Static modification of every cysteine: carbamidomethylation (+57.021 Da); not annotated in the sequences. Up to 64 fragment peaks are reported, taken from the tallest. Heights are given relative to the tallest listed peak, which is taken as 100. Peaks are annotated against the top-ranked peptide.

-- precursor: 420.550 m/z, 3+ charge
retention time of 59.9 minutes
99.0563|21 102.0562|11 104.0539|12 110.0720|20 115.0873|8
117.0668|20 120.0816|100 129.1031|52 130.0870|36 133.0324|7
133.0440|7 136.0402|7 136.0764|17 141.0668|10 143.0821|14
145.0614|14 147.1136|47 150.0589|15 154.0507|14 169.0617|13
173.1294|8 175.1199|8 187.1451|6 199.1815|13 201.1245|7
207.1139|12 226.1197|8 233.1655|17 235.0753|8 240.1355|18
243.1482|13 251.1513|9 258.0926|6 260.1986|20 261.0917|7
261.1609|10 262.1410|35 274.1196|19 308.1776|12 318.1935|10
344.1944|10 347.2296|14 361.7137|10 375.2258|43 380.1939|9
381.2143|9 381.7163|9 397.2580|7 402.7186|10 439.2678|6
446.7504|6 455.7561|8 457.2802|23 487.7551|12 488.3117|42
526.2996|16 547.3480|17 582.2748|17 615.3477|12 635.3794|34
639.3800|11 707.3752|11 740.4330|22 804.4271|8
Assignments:
y1: 147.1136
y2: 260.1986
y3: 397.2580
y4: 526.2996
y5: 639.3800
y6: 740.4330
y8++: 487.7551
y1-H2O: 129.1031
y1-NH3: 130.0870
y6-H2O++: 361.7137
y8-CH4SO++: 455.7561
b2-H2O: 169.0617
a1: 102.0562
internal LEH: 380.1939
imm. M: 104.0539
imm. H: 110.0720
First choice: EGVSM[+15.9949]TLEHLK
Confidence in the match: 99%
PTMs: oxidation on M5
Explained intensity: 29%
Backbone bonds with an ion: 7 of 10
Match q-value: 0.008
From protein: Anthranilate phosphoribosyltransferase (trpD, P56737)
Residues: 308-318
Protein's organism: Helicobacter pylori
Order taken from the database: E1-V3, S4-M5
Another precursor seems to contribute: KNTLPCSLSIK [z=3] - b2 243.1482, b3 344.1944, y3 347.2296, b4 457.2802, y5 547.3480, y6 707.3752, y7 804.4271

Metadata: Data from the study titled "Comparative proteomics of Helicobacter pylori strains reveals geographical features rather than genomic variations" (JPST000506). Conditions of this sample: organism: Helicobacter pylori. For digestion, trypsin was used.